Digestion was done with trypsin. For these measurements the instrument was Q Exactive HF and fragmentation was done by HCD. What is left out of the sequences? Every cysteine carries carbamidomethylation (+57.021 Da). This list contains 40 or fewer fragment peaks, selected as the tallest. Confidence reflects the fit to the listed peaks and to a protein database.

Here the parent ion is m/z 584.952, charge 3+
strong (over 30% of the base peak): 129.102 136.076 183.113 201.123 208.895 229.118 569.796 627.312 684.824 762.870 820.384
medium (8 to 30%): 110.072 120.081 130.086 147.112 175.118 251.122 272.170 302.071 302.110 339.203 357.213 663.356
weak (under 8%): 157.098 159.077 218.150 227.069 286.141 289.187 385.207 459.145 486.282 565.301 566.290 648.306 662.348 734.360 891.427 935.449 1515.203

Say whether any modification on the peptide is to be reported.
Nope.

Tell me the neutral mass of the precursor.
Computed: 1751.834 Da. Method: (m/z − 1.00728) × 3.

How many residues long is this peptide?
It contains 15 residues.

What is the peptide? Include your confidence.
LDGVDDTEEYLATRR - very strong

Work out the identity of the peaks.
| m/z | ion |
|---|---|
| 129.10 | int GV-CO |
| 136.08 | imm(Y) |
| 157.10 | int GV |
| 175.12 | y(1) |
| 201.12 | a(2) |
| 229.12 | b(2) |
| 286.14 | b(3) |
| 357.21 | a(4) |
| 385.21 | b(4) |
| 486.28 | y(4)-NH3 |
| 569.80 | y(9)++ |
| 627.31 | y(10)++ |
| 684.82 | y(11)++ |
| 734.36 | y(12)++ |
| 762.87 | y(13)++ |
| 820.38 | y(14)++ |

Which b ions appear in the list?
b2, b3 and b4.

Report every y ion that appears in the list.
y1, y9, y10, y11, y12, y13 and y14.

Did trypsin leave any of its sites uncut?
1 altogether: after R14.